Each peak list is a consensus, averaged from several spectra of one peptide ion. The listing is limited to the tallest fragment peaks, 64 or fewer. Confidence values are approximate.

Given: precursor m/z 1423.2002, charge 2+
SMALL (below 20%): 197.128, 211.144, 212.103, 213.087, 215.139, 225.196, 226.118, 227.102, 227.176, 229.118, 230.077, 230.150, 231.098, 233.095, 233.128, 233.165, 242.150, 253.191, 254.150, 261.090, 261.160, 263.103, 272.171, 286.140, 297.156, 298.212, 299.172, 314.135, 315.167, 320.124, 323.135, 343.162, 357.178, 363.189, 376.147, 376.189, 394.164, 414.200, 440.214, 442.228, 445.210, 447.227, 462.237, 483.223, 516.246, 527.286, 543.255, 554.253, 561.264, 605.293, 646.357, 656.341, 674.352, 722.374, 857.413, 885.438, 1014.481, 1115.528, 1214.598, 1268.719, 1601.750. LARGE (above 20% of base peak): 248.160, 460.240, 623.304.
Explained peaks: y2 +TK 248.160 | y3 +D 363.189 | y4 +P 460.240 | y5 +Y 623.304 | y6 +V 722.374 | y7 +Y 885.438 | y8 +E 1014.481 | y9 +T 1115.528 | y10 +V 1214.598 | y13 +SNW 1601.750 | b3 +IAI 298.212 | b7 674.352 | y2-H2O 230.150 | y4-H2O 442.228 | y5-H2O 605.293 | b7-H2O 656.341 | a7 646.357 | int PD 213.087 | int DL 229.118 | int DGG 230.077 | int TE 231.098 | int IF-CO 233.165 | int IF 261.160 | int FD 263.103 | int LSN-H2O 297.156 | int PDT 314.135 | int LSN 315.167 | int FDG 320.124 | int DGGL 343.162 | int YPD 376.147 | int IFD 376.189 | int TEY 394.164 | int AIFD 447.227 | int WVTE 516.246
Assignment: IAIFDGGLGTADLSNWVTEYVYPDTK
Confidence in the match: very likely
Close rivals: none found
PTMs: none
Matched intensity: 72%
Backbone bonds with an ion: 12 of 25
Order not fixed by the main ion series: I1-I3, F4-G7, L8-L13, S14-W16, T25-K26

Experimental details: Sample species: Escherichia coli. The fragments were produced by HCD.